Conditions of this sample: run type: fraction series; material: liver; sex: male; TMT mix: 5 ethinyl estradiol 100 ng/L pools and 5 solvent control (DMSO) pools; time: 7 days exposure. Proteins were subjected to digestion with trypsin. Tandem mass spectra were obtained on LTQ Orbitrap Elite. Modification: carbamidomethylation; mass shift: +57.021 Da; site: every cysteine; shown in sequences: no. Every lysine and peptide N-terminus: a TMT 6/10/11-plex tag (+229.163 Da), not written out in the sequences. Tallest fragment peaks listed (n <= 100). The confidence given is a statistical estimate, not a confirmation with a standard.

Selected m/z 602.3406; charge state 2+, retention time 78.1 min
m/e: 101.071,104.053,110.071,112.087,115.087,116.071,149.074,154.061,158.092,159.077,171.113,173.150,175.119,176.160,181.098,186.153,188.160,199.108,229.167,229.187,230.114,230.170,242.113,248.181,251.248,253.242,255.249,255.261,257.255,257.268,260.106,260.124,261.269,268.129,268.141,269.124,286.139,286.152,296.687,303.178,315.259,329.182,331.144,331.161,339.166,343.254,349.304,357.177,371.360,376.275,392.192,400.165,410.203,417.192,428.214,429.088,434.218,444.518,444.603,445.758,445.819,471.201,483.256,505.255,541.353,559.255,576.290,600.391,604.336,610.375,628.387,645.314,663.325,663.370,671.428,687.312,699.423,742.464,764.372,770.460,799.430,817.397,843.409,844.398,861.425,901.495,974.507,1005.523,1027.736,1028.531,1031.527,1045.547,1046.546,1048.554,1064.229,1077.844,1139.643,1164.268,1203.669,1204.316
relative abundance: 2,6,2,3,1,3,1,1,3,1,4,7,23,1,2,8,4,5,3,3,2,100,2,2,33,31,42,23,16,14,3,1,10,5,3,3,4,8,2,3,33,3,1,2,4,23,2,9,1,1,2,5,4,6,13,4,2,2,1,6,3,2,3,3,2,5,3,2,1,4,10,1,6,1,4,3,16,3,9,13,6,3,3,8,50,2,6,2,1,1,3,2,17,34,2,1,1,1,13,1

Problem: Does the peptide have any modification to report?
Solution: No modification to report.

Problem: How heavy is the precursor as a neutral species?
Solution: Applying (m/z − 1.00728) × 2 yields 1202.667 Da.

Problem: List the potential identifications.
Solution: LPTSAAMQR 99%

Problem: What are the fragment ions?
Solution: Q immonium = 101.071, M immonium = 104.053, R-NH3 immonium = 112.087, y1-NH3 = 158.092, y1 = 175.119, internal SAA = 230.114, cleaved tag = 230.170, internal TSA-H2O = 242.113, internal TSA = 260.124, internal PTS-H2O = 268.129, internal PTS = 286.139, y2-NH3 = 286.152, y2 = 303.178, a1 = 315.259, internal AMQ = 331.144, internal TSAA = 331.161, b1 = 343.254, internal PTSA = 357.177, y3-NH3 = 417.192, internal PTSAA = 428.214, y3 = 434.218, y4 = 505.255, b3 = 541.353, internal PTSAAM = 559.255, y5 = 576.290, a4 = 600.391, b4-H2O = 610.375, b4 = 628.387, y6-H2O = 645.314, y6 = 663.325, a5 = 671.428, b5 = 699.423, a6 = 742.464, y7 = 764.372, b6 = 770.460, y8-H2O = 843.409, y8-NH3 = 844.398, y8 = 861.425, b7 = 901.495, parent = 1203.669

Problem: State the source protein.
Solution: Flavin-containing monooxygenase (A0A3Q2DRW9), residues 158 to 166.

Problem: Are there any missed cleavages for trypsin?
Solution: None.

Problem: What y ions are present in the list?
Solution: y1, y2, y3, y4, y5, y6, y7 and y8.

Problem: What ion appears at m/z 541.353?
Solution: What appears at m/z 541.353 is b3, namely the first 3 residues (LPT), charge 1+.